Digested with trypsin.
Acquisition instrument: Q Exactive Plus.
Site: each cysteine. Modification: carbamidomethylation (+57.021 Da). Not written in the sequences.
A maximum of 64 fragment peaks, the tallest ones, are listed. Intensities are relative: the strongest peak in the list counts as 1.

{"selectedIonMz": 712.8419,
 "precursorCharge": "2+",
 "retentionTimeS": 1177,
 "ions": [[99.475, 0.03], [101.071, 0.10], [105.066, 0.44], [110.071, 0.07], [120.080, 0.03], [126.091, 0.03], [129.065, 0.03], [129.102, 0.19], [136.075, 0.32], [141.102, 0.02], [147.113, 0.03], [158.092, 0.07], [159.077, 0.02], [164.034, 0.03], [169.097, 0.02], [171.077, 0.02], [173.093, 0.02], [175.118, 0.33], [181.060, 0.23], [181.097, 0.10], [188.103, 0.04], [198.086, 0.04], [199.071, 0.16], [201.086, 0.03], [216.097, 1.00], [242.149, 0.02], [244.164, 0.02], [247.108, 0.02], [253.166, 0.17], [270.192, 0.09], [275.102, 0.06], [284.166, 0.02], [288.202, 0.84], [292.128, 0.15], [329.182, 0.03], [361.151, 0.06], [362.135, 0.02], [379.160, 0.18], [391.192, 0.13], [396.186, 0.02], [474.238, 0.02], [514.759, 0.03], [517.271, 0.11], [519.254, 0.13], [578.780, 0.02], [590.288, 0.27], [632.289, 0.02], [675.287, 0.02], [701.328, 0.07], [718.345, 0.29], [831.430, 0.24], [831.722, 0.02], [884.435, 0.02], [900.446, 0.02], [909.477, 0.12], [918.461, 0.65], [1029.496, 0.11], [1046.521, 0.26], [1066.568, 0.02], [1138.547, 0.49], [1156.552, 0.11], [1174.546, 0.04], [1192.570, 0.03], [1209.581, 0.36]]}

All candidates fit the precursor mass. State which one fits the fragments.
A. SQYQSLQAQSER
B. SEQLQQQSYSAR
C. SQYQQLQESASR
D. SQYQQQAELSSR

Answer A: SQYQSLQAQSER.

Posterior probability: 99%
Peaks accounted for: 216.097 (b2), 918.461 (y8), 1209.581 (y10), 175.118 (y1), 136.075 (imm. Y), 718.345 (y6), 590.288 (y5), 1046.521 (y9), 831.430 (y7), 379.160 (b3), 199.071 (b2-NH3), 292.128 (internal-QY), 519.254 (y4), 391.192 (y3), 1029.496 (y9-NH3), 101.071 (imm. Q), 158.092 (y1-NH3), 361.151 (b3-H2O), 188.103 (a2), 198.086 (b2-H2O), 329.182 (internal-QSL), 514.759 (y9-H2O^2), 242.149 (internal-LQ), 362.135 (b3-NH3), 900.446 (y8-H2O)